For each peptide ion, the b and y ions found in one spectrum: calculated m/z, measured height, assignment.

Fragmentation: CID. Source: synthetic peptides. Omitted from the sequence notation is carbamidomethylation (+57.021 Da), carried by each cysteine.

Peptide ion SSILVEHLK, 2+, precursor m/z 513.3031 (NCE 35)
#1 147.113 [1] y1
#2 175.071 [3] b2
#3 260.197 [10] y2
#4 288.155 [25] b3
#5 369.729 [6] y6(2+)
#6 383.708 [4] b7(2+)
#7 397.256 [12] y3
#8 401.239 [22] b4
#9 426.271 [67] y7(2+)
#10 469.787 [13] y8(2+)
#11 500.308 [9] b5
#12 526.298 [40] y4
#13 625.367 [94] y5
#14 629.350 [3] b6
#15 738.451 [100] y6
#16 766.409 [12] b7
#17 851.535 [17] y7
#18 879.493 [18] b8

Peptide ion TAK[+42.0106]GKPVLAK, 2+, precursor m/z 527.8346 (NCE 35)
#1 173.092 [2] b2
#2 218.150 [6] y2
#3 331.234 [7] y3
#4 343.198 [18] b3
#5 356.739 [1] y7(2+)
#6 400.219 [4] b4
#7 441.792 [100] y8(2+)
#8 454.782 [3] b9(2+)
#9 477.311 [23] y9(2+)
#10 655.450 [4] y6
#11 712.472 [52] y7
#12 724.435 [6] b7
#13 837.519 [13] b8
#14 882.577 [13] y8
#15 908.556 [21] b9

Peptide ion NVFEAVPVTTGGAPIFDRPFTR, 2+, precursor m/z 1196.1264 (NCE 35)
#1 361.187 [2] b3
#2 423.235 [1] y3
#3 490.230 [4] b4
#4 520.288 [57] y4
#5 561.267 [11] b5
#6 638.844 [2] y11(2+)
#7 660.335 [19] b6
#8 667.354 [3] y12(2+)
#9 676.389 [100] y5
#10 717.878 [3] y13(2+)
#11 757.388 [2] b7
#12 768.402 [4] y14(2+)
#13 791.416 [2] y6
#14 856.456 [3] b8
#15 866.462 [40] y16(2+)
#16 915.997 [12] y17(2+)
#17 936.486 [1] b18(2+)
#18 938.484 [4] y7
#19 951.515 [66] y18(2+)
#20 957.504 [2] b9
#21 985.013 [1] b19(2+)
#22 1016.037 [3] y19(2+)
#23 1051.568 [2] y8
#24 1058.552 [7] b10
#25 1089.571 [14] y20(2+)
#26 1109.071 [2] b21(2+)
#27 1115.573 [3] b11
#28 1139.105 [5] y21(2+)
#29 1148.621 [12] y9
#30 1172.595 [3] b12
#31 1219.658 [2] y10
#32 1243.632 [8] b13
#33 1276.680 [4] y11
#34 1333.701 [5] y12
#35 1434.749 [4] y13
#36 1453.769 [2] b15
#37 1535.797 [2] y14
#38 1634.865 [1] y15
#39 1715.864 [60] b17
#40 1731.918 [17] y16
#41 1871.965 [11] b18

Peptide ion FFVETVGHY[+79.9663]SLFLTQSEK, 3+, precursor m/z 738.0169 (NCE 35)
#1 276.155 [2] y2
#2 295.144 [6] b2
#3 296.650 [2] y5(2+)
#4 353.193 [2] y6(2+)
#5 363.187 [12] y3
#6 394.213 [3] b3
#7 426.727 [16] y7(2+)
#8 459.229 [2] b8(2+)
#9 483.269 [4] y8(2+)
#10 491.246 [21] y4
#11 523.255 [2] b4
#12 526.785 [1] y9(2+)
#13 580.744 [13] b9(2+)
#14 592.294 [81] y5
#15 624.303 [27] b5
#16 648.300 [4] y10(2+)
#17 680.802 [49] b11(2+)
#18 705.378 [64] y6
#19 716.829 [18] y11(2+)
#20 723.371 [14] b6
#21 745.340 [10] y12(2+)
#22 754.336 [69] b12(2+)
#23 780.393 [2] b7
#24 794.874 [3] y13(2+)
#25 810.879 [61] b13(2+)
#26 845.398 [12] y14(2+)
#27 852.446 [100] y7
#28 861.402 [33] b14(2+)
#29 909.919 [13] y15(2+)
#30 917.452 [3] b8
#31 925.432 [16] b15(2+)
#32 959.453 [41] y16(2+)
#33 965.530 [6] y8
#34 968.948 [3] b16(2+)
#35 1032.988 [3] y17(2+)
#36 1033.469 [11] b17(2+)
#37 1052.562 [2] y9
#38 1160.481 [1] b9
#39 1247.513 [9] b10
#40 1360.597 [26] b11
#41 1507.666 [5] b12

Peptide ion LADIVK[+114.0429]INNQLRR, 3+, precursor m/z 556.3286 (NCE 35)
#1 185.128 [7] b2
#2 300.155 [13] b3
#3 400.728 [5] y6(2+)
#4 413.239 [3] b4
#5 457.270 [11] y7(2+)
#6 512.308 [4] b5
#7 548.311 [2] b9(2+)
#8 578.339 [17] y8(2+)
#9 627.873 [43] y9(2+)
#10 684.415 [37] y10(2+)
#11 741.929 [100] y11(2+)
#12 754.446 [2] b6
#13 777.447 [27] y12(2+)

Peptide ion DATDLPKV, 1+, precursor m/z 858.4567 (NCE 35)
#1 246.181 [3] y2
#2 288.119 [1] b3
#3 343.234 [100] y3
#4 403.146 [7] b4
#5 456.318 [27] y4
#6 516.230 [11] b5
#7 571.345 [8] y5
#8 613.283 [6] b6
#9 672.393 [7] y6
#10 741.378 [19] b7
#11 743.430 [43] y7

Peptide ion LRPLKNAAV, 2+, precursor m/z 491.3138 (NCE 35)
#1 189.123 [7] y2
#2 240.668 [3] b4(2+)
#3 270.192 [87] b2
#4 304.716 [5] b5(2+)
#5 308.195 [1] y6(2+)
#6 356.721 [2] y7(2+)
#7 361.737 [12] b6(2+)
#8 367.245 [6] b3
#9 374.203 [8] y4
#10 397.256 [40] b7(2+)
#11 432.774 [100] b8(2+)
#12 434.772 [13] y8(2+)
#13 480.329 [52] b4
#14 502.298 [5] y5
#15 608.424 [54] b5
#16 615.382 [2] y6
#17 712.435 [51] y7
#18 722.467 [14] b6
#19 793.504 [13] b7
#20 868.536 [7] y8

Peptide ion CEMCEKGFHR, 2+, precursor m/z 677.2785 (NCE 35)
#1 290.081 [24] b2
#2 312.178 [18] y2
#3 421.121 [35] b3
#4 459.246 [15] y3
#5 467.222 [9] y7(2+)
#6 516.268 [94] y4
#7 532.742 [100] y8(2+)
#8 581.152 [12] b4
#9 590.223 [6] b9(2+)
#10 597.263 [9] y9(2+)
#11 644.363 [71] y5
#12 710.194 [12] b5
#13 773.405 [29] y6
#14 838.289 [6] b6
#15 895.311 [6] b7
#16 933.436 [47] y7
#17 1042.379 [12] b8
#18 1064.476 [35] y8
#19 1179.438 [38] b9

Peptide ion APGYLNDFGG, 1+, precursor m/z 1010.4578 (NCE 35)
#1 389.182 [5] b4
#2 395.156 [1] y4
#3 502.266 [32] b5
#4 509.199 [3] y5
#5 616.309 [23] b6
#6 622.283 [21] y6
#7 731.336 [100] b7
#8 785.346 [9] y7
#9 842.368 [27] y8
#10 878.404 [91] b8
#11 935.426 [29] b9
#12 939.421 [45] y9